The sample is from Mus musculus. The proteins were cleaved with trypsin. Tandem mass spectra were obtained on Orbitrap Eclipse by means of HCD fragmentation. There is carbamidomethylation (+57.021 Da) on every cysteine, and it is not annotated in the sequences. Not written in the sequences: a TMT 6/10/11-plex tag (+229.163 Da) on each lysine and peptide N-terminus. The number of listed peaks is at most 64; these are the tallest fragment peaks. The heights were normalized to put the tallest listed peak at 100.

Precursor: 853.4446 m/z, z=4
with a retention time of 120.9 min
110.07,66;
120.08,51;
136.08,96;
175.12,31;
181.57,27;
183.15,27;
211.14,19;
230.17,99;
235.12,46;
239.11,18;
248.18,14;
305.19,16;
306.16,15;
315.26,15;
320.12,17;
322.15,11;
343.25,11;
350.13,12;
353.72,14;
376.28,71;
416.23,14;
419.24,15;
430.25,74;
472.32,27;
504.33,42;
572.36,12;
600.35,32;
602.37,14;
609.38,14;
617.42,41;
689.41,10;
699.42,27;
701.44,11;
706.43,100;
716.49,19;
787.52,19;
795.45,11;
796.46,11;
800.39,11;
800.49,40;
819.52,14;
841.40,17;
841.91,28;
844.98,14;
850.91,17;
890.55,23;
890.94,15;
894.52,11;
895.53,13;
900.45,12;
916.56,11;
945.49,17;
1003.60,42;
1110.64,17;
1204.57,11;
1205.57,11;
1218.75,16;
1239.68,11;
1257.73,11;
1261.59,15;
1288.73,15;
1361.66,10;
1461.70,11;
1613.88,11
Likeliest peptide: TTGIVM(ox)D(-h2o)SGDGVTHTVPIYEGYALPHAILR (long shot)
Precursor neutral mass: 3409.749 Da
Matched peaks:
110.07,66 "immonium H";
120.08,51 "none";
136.08,96 "immonium Y";
175.12,31 "y1";
181.57,27 "none";
183.15,27 "none";
211.14,19 "none";
230.17,99 "tag ion";
235.12,46 "none";
239.11,18 "none";
248.18,14 "none";
305.19,16 "y5²⁺";
306.16,15 "internal PHA";
315.26,15 "none";
320.12,17 "none";
322.15,11 "none";
343.25,11 "none";
350.13,12 "internal YEG";
353.72,14 "y6²⁺";
376.28,71 "none";
416.23,14 "none";
419.24,15 "internal ALPH";
430.25,74 "none";
472.32,27 "y4";
504.33,42 "none";
572.36,12 "none";
600.35,32 "none";
602.37,14 "b4";
609.38,14 "y5";
617.42,41 "none";
689.41,10 "y6-NH3";
699.42,27 "none";
701.44,11 "b5";
706.43,100 "y6";
716.49,19 "none";
787.52,19 "none";
795.45,11 "none";
796.46,11 "none";
800.39,11 "none";
800.49,40 "none";
819.52,14 "y7";
841.40,17 "b15-H2O²⁺";
841.91,28 "b15-H2O²⁺ iso1";
844.98,14 "none";
850.91,17 "none";
890.55,23 "y8";
890.94,15 "b16-H2O²⁺";
894.52,11 "none";
895.53,13 "none";
900.45,12 "none";
916.56,11 "none";
945.49,17 "b7";
1003.60,42 "none";
1110.64,17 "y10";
1204.57,11 "b10";
1205.57,11 "b10 iso1";
1218.75,16 "none";
1239.68,11 "y11";
1257.73,11 "none";
1261.59,15 "b11";
1288.73,15 "none";
1361.66,10 "none";
1461.70,11 "b13";
1613.88,11 "none"